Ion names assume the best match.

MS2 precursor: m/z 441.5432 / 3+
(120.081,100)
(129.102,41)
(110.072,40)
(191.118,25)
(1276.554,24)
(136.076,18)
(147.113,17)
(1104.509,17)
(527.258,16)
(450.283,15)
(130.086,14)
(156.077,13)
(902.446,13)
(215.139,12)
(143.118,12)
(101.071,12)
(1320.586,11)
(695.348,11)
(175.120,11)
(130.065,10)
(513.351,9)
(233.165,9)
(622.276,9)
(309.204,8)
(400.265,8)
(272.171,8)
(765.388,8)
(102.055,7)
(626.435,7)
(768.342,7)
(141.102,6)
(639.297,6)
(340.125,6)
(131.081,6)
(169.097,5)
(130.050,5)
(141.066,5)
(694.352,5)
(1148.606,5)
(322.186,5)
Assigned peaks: imm(E) (102.055), imm(H) (110.072), imm(F) (120.081), y1-H2O (129.102), y1-NH3 (130.086), y1 (147.113), a2 (191.118), SDH internal (340.125), y3 (450.283), y5 (694.352), y6 (765.388), y7 (902.446), y9 (1104.509)
Sequence: AFSDHAEDFRK
Probability: 99%
Mods: none
Chemical formula: C58H83N17O19
Monoisotopic mass: 1321.6051 Da
Precursor mass error: +2.0 ppm
Intensity explained: 54%
Bonds covered: 6 of 10
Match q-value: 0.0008
Protein match: Peroxiredoxin-2 (Prdx2, Q61171)
Location: 57-67
Termini: one end was not made by the enzyme
Order not fixed by the main ion series: A1-F2, S3-D4, E7-D8, F9-R10

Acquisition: Sample source (organism): Mus musculus. Recorded for this sample: strain: NOD; material: pancreatic islets. The protease here was trypsin. Data were collected on timsTOF. Fragment peaks have been charge-reduced to 1+ wherever their charge could be determined.